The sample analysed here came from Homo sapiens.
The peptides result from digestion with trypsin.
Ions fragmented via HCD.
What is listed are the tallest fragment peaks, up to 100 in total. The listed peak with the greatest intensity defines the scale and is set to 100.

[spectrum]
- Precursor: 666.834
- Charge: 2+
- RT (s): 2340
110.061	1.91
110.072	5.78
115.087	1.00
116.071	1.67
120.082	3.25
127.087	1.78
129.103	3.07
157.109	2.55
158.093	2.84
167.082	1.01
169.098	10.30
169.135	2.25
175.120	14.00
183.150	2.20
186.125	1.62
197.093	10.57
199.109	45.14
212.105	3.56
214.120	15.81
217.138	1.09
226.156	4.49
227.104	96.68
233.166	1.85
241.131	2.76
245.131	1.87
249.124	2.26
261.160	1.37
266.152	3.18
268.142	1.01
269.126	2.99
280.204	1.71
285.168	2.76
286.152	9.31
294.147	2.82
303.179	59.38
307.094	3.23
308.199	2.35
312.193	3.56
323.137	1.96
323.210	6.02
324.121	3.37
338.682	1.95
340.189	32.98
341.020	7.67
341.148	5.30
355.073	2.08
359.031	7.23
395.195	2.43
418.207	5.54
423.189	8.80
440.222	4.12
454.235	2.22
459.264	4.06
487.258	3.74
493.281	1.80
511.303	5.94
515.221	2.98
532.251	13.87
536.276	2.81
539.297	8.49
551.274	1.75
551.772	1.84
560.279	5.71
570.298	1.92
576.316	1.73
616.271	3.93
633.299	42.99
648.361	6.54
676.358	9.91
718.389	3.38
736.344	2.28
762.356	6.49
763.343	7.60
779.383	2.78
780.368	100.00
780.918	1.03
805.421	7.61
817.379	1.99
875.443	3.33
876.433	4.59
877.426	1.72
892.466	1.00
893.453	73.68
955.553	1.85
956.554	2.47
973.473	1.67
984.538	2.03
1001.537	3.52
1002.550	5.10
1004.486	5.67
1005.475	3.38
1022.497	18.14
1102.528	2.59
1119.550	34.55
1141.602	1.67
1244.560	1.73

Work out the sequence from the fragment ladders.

Given a precursor m/z of 666.834 and a charge of 2+, the neutral mass equals 1331.653 Da.

Series: y; read from: C-terminus; start: water plus a proton (19.018):
y1 175.120: +156.102 = R
y2 303.179: +128.059 = Q
y3 418.207: +115.028 = a mass that would fit D
y4 532.251: +114.044 = N
y5 633.299: +101.048 = T
y6 780.368: +147.069 = F
y7 893.453: +113.085 = L/I
y8 1022.497: +129.044 = E
y9 1119.550: +97.053 = P
Beyond the last y ion, up to the whole peptide (MH+): 213.11 = a gap consistent with G + R, or N + V

Together the steps give [213.11]PELFTN[115.028]QR, with each open stretch written as its mass. I and L are not distinguished.

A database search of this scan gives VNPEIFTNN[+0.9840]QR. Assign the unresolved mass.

VN weighs 213.111, for the gap of 213.11.
N[+0.9840] weighs 115.027, for the gap of 115.028.
Its calculated mass is 1331.647 Da, and the precursor gives 1331.653.

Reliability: 0.99
Assigned peaks:
175.120,y1
303.179,y2
418.207,y3
532.251,y4
633.299,y5
780.368,y6
893.453,y7
1022.497,y8
1119.550,y9
560.279,y9^2
214.120,b2
157.109,y1-H2O
158.093,y1-NH3
285.168,y2-H2O
286.152,y2-NH3
515.221,y4-NH3
616.271,y5-NH3
762.356,y6-H2O
763.343,y6-NH3
875.443,y7-H2O
876.433,y7-NH3
1004.486,y8-H2O
1005.475,y8-NH3
1102.528,y9-NH3
551.274,y9-H2O^2
197.093,b2-NH3
294.147,b3-NH3
423.189,b4-NH3
536.276,b5-NH3
186.125,a2
199.109,int. PE-CO
212.105,int. NP
227.104,int. PE
233.166,int. IF-CO
249.124,int. FT
261.160,int. IF
323.137,int. NPE-H2O
340.189,int. PEI
341.148,int. NPE
454.235,int. NPEI
487.258,int. PEIF
120.082,immonium F
551.772,y9-H2O^2 isotope